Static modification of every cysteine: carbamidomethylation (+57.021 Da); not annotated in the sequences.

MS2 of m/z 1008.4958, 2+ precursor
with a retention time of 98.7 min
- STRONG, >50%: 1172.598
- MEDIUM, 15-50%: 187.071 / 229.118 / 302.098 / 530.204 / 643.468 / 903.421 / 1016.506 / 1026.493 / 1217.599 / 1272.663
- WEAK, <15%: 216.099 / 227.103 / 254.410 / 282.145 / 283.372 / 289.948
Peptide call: GEDLDSQVGVIDFSMYLK, probability 90%
Mods: none; Bond coverage: 6 of 17; Residues the ladder does not order: G1-E2, L4-D5, S6-V8, G9-V10, D12-K18
Peak annotations:
y10	1172.598
b3	302.098
y8	1016.506
b5	530.204
y7	903.421
int. DL	229.118
b2	187.071

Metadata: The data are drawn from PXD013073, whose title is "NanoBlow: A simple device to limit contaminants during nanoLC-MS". Organism: Mus musculus. The sample: material: brain tryptic digest; dose: 100 ng peptide injected. Proteins were proteolysed with trypsin. The instrument in this experiment was Q Exactive; ions were fragmented by HCD.